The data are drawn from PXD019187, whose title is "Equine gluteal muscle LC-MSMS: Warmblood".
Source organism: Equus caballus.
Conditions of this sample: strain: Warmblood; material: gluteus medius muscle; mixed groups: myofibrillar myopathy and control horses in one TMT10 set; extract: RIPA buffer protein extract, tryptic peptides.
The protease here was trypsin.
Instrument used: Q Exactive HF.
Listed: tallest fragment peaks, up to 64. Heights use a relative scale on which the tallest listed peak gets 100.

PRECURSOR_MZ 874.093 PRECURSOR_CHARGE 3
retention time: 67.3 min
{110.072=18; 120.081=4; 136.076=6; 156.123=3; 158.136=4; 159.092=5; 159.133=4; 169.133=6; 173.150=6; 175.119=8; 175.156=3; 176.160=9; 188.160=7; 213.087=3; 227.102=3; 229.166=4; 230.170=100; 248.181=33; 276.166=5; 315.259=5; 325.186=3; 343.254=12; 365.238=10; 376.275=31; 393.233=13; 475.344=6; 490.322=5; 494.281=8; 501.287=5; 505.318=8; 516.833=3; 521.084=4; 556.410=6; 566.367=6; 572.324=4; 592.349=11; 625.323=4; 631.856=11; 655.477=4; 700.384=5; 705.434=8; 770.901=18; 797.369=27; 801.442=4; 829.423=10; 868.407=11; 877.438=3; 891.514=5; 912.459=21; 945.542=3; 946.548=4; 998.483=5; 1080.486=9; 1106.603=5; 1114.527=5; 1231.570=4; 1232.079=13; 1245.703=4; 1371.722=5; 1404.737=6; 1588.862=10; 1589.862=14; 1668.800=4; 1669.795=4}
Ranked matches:
  [+229.1629]-YTMGDAPDYDRSQWLSEK[+229.1629] (confidence 0.99)
Mods: a TMT 6/10/11-plex tag on the N-terminus and a TMT 6/10/11-plex tag on K18
Formula: C110[13C]8H176N26[15N]2O37S
Calculated monoisotopic mass: 2619.2681 Da
Measured neutral mass: 2619.257 Da
Matched peaks: intact tag 230.170, y1 376.275, b5 797.369, y13++ 912.459, y10++ 770.901, b1 393.233, y8++ 631.856, y3 592.349, b6 868.407, a1 365.238, b8 1080.486, y2 505.318, b2 494.281, y4 705.434, imm Y 136.076, y17++ 1114.527, y5 891.514, imm W 159.092, y15++ 998.483, y7 1106.603, y6-H2O++ 501.287, b3 625.323